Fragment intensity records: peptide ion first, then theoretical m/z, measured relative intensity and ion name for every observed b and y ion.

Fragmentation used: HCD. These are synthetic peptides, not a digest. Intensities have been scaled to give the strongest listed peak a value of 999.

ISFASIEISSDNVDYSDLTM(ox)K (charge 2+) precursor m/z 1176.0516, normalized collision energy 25
147.113 29 y1
201.123 15 b2
294.148 84 y2
348.192 60 b3
395.196 221 y3
419.229 118 b4
506.261 127 b5
508.280 117 y4
619.345 93 b6
623.307 98 y5
710.339 274 y6
748.388 340 b7
861.472 132 b8
873.402 189 y7
948.504 60 b9
988.429 331 y8
1075.994 37 y19^2+
1087.498 98 y9
1150.563 56 b11
1201.541 163 y10
1316.568 174 y11
1363.674 105 b13
1403.599 412 y12
1490.631 999 y13
1603.716 355 y14
1732.758 414 y15
1843.823 28 b17
1845.842 65 y16
1932.874 72 y17

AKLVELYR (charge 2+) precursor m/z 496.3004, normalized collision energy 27
175.119 40 y1
200.139 370 b2
313.223 138 b3
338.182 32 y2
396.734 7 y6^2+
412.292 52 b4
451.266 82 y3
460.782 192 y7^2+
541.334 15 b5
580.309 303 y4
654.419 10 b6
679.377 528 y5
792.461 999 y6
817.482 4 b7

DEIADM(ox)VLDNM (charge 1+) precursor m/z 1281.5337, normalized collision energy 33
245.077 898 b2
358.161 999 b3
429.198 411 b4
544.225 753 b5
691.260 793 b6
790.329 397 b7

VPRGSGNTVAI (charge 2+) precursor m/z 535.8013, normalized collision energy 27
132.102 214 y1
203.139 713 y2
302.207 32 y3
334.677 16 b7^2+
353.230 11 b3
385.201 363 b8^2+
434.735 283 b9^2+
470.254 202 b10^2+
486.267 22 y10^2+
497.283 16 b5
554.305 19 b6
668.347 89 b7
769.395 781 b8
868.464 999 b9
939.501 295 b10
971.527 33 y10

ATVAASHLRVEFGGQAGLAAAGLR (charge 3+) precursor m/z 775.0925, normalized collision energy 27
173.092 270 b2
175.119 153 y1
272.160 185 b3
343.198 288 b4
345.224 105 y3
414.235 59 b5
416.262 146 y4
454.259 120 b9^2+
487.299 291 y5
501.267 43 b6
503.793 63 b10^2+
558.336 510 y6
568.315 386 b11^2+
594.828 41 y13^2+
638.326 90 b7
641.849 274 b12^2+
670.359 133 b13^2+
671.420 162 y7
698.870 167 b14^2+
728.441 807 y8
751.410 202 b8
762.900 609 b15^2+
786.934 296 y16^2+
798.418 420 b16^2+
799.478 543 y9
826.929 213 b17^2+
843.476 365 y17^2+
883.471 311 b18^2+
907.511 34 b9
912.005 499 y18^2+
918.989 148 b19^2+
927.537 85 y10
954.508 37 b20^2+
955.521 999 y19^2+
984.559 92 y11
990.026 33 b21^2+
991.040 987 y20^2+
1018.537 92 b22^2+
1026.558 999 y21^2+
1041.580 245 y12
1076.093 393 y22^2+
1135.622 112 b11
1188.648 191 y13
1282.690 55 b12
1317.691 27 y14
1339.712 34 b13
1396.733 49 b14

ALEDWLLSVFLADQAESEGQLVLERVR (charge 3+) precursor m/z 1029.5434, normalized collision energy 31
175.119 56 y1
185.128 192 b2
274.187 16 y2
314.171 89 b3
429.198 140 b4
430.288 18 y3
535.327 23 y9^2+
615.277 177 b5
643.365 44 y11^2+
728.361 162 b6
743.405 19 y13^2+
807.434 278 y14^2+
841.445 74 b7
864.947 77 y15^2+
900.466 213 y16^2+
928.477 19 b8
957.008 158 y17^2+
1030.542 999 y18^2+
1069.648 42 y9
1080.076 243 y19^2+
1123.592 810 y20^2+
1180.134 812 y21^2+
1236.677 430 y22^2+
1285.722 31 y11
1329.716 134 y23^2+
1387.230 149 y24^2+
1451.751 90 y25^2+

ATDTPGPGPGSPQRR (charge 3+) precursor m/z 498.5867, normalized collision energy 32
173.092 101 b2
175.119 40 y1
278.669 1 y4^2+
288.119 30 b3
331.220 1 y2
389.167 57 b4
399.222 19 y7^2+
427.733 15 y8^2+
476.260 122 y9^2+
504.770 180 y10^2+
553.297 999 y11^2+
556.331 6 y4
603.821 254 y12^2+
661.334 246 y13^2+
700.385 1 y6
711.858 22 y14^2+
797.438 5 y7
854.459 2 y8
951.512 2 y9
1008.533 2 y10

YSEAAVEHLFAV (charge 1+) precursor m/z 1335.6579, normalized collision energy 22
586.335 314 y5
715.377 177 y6
814.446 56 y7
887.389 341 b8
1000.473 999 b9
1147.542 797 b10
1218.579 972 b11

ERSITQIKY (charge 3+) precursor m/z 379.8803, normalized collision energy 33
182.081 999 y1
212.134 38 y3^2+
286.151 174 b2
294.161 38 b5^2+
310.176 777 y2
373.183 605 b3
423.260 158 y3
486.267 529 b4
551.319 93 y4
587.315 87 b5
652.366 34 y5

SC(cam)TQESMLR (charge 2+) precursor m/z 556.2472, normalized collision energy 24
175.119 75 y1
248.070 490 b2
288.203 50 y2
349.118 87 b3
382.192 18 y6^2+
419.243 57 y3
432.716 77 y7^2+
477.176 35 b4
506.276 233 y4
512.731 120 y8^2+
606.219 57 b5
635.318 322 y5
693.251 5 b6
763.377 330 y6
824.291 6 b7
864.424 999 y7
937.375 11 b8

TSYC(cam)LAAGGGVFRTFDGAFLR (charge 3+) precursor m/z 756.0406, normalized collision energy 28
175.119 27 y1
189.087 104 b2
288.203 3 y2
352.150 50 b3
435.271 3 y3
512.181 87 b4
541.791 12 y9^2+
563.330 157 y5
615.325 22 y10^2+
625.265 34 b5
664.859 6 y11^2+
693.370 84 y12^2+
696.302 20 b6
721.348 4 b14^2+
721.881 100 y13^2+
750.391 583 y14^2+
767.339 14 b7
785.910 672 y15^2+
821.428 999 y16^2+
824.361 4 b8
825.425 9 y7
877.970 539 y17^2+
926.473 13 y8
957.986 358 y18^2+
1039.517 141 y19^2+
1046.501 4 b20^2+
1083.033 24 y20^2+

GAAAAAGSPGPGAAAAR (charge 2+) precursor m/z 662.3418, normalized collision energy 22
129.066 4 b2
175.119 25 y1
200.103 59 b3
246.156 33 y2
271.140 142 b4
317.193 30 y3
342.177 299 b5
384.212 11 y9^2+
388.230 38 y4
413.214 379 b6
427.728 7 y10^2+
456.238 4 y11^2+
459.267 5 y5
470.236 136 b7
491.757 25 y12^2+
516.289 4 y6
527.275 86 y13^2+
557.268 471 b8
562.794 68 y14^2+
598.313 38 y15^2+
613.342 49 y7
654.321 21 b9
670.363 54 y8
711.342 23 b10
767.416 999 y9
854.448 190 y10
865.416 5 b12
911.469 520 y11
936.453 18 b13
982.506 280 y12
1007.490 15 b14
1053.544 97 y13
1078.528 14 b15
1124.581 9 y14
1149.565 11 b16